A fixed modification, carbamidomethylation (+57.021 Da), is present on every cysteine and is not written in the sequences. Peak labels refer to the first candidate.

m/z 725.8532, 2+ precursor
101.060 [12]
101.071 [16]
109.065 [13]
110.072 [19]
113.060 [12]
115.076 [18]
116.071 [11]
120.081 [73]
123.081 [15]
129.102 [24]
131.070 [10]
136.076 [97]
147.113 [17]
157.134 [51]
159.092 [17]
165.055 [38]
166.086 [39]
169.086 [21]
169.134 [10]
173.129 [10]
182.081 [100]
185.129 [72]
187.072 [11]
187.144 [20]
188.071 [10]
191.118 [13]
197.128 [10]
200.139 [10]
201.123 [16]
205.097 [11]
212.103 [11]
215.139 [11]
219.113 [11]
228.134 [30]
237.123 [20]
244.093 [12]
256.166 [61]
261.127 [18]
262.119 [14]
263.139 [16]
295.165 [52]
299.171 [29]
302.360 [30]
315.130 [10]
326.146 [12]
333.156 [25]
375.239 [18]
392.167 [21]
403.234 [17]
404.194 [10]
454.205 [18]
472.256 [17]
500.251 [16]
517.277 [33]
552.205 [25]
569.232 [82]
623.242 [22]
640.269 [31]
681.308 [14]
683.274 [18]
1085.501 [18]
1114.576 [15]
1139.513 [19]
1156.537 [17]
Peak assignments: [(182.08, "y1"), (295.17, "y2"), (185.13, "b2"), (256.17, "b3"), (403.23, "b4"), (517.28, "b5"), (1085.50, "b10"), (1156.54, "b11"), (500.25, "b5-NH3"), (1139.51, "b11-NH3"), (157.13, "a2"), (375.24, "a4"), (315.13, "int. QDA"), (326.15, "int. NPN"), (333.16, "int. AFN"), (454.21, "int. PNNQ"), (569.23, "int. PNNQD"), (640.27, "int. PNNQDA"), (101.07, "immonium Q"), (120.08, "immonium F"), (136.08, "immonium Y")]
What it could be:
  ALAFNPNNQDALY, probability 0.99
Modified residues: none; Chemical formula: C65H95N17O21; Precursor error: +2.1 ppm; Matched intensity: 53%; Bond coverage: 7 of 12; Termini: one end was not made by the enzyme

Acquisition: Organism: Legionella pneumophila. Sucrose gradient membrane fractionation into 12 fractions, optional 8 M urea extraction, SDS-PAGE, in-gel trypsin/chymotrypsin digestion; Easy-nLC 1200 reversed phase 57 or 87 min gradient, Q Exactive HF data-dependent HCD. Proteins were cut into peptides with trypsin. Ion dissociation was performed by HCD.